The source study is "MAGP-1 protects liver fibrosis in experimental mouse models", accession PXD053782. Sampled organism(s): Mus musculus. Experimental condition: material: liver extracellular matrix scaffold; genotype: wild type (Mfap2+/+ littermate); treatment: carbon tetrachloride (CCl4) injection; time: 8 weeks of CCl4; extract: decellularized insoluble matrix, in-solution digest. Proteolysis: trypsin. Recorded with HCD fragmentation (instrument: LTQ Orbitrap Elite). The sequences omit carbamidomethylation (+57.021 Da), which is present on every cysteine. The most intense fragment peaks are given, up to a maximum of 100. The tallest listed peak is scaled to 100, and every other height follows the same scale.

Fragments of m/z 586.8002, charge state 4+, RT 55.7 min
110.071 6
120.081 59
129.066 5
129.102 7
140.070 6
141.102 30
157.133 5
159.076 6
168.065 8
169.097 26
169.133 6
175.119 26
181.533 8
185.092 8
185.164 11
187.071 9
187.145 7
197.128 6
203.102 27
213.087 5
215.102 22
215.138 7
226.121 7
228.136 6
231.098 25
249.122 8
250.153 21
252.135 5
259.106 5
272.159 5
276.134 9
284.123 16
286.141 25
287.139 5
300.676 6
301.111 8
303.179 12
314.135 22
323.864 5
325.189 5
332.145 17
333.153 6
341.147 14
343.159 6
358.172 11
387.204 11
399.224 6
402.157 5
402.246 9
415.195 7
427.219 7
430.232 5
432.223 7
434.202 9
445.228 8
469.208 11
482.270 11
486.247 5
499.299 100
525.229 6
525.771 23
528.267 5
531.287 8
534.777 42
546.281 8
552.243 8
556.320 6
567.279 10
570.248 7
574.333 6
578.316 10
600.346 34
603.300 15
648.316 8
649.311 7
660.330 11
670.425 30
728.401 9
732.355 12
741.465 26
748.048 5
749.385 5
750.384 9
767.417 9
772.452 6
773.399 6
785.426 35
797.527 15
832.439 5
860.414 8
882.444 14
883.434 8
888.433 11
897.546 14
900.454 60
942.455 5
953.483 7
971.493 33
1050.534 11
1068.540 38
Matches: {"TETITGFQVDAIPAN[+0.9840]GQTPVQR": "99%"}
Chemical formula: C101H162N28O36 | Mass error: +0.4 ppm | Share of listed intensity explained: 73% | Cleavages seen: 15 of 21 | Protein's organism: Mus musculus | Neutral mass: 2343.172 Da | Residues the ladder does not order: T1-E2, F7-I12
Explained peaks: 120.081 -> F immonium, 141.102 -> PA-CO internal, 159.076 -> TG internal, 169.097 -> PA internal, 169.133 -> PV-CO internal, 175.119 -> y1, 187.071 -> DA internal, 187.145 -> TI-CO internal, 197.128 -> PV internal, 203.102 -> a2, 213.087 -> b2-H2O, 215.102 -> VD internal, 215.138 -> TI internal, 228.136 -> QV internal, 231.098 -> b2, 250.153 -> y4++, 272.159 -> ITG internal, 276.134 -> FQ internal, 284.123 -> PAN[+0.9840] internal, 286.141 -> VDA internal, 300.676 -> y5++, 301.111 -> N[+0.9840]GQ internal, 303.179 -> y2, 314.135 -> b3-H2O, 325.189 -> PVQ internal, 332.145 -> b3, 333.153 -> GFQ internal, 341.147 -> PAN[+0.9840]G internal, 343.159 -> QVD internal, 399.224 -> VDAI internal, 402.246 -> y3, 427.219 -> b4-H2O, 432.223 -> GFQV internal, 434.202 -> TGFQ internal, 445.228 -> b4, 482.270 -> y4-NH3, 486.247 -> y9++, 499.299 -> y4, 525.771 -> y10-H2O++, 528.267 -> b5-H2O, 534.777 -> y10++, 546.281 -> b5, 570.248 -> PAN[+0.9840]GQT internal, 600.346 -> y5, 603.300 -> b6, 728.401 -> y6, 732.355 -> b7-H2O, 767.417 -> y7-H2O, 785.426 -> y7, 860.414 -> b8-H2O, 882.444 -> y8-H2O, 883.434 -> y8-NH3, 900.454 -> y8, 953.483 -> y9-H2O, 971.493 -> y9, 1050.534 -> y10-H2O, 1068.540 -> y10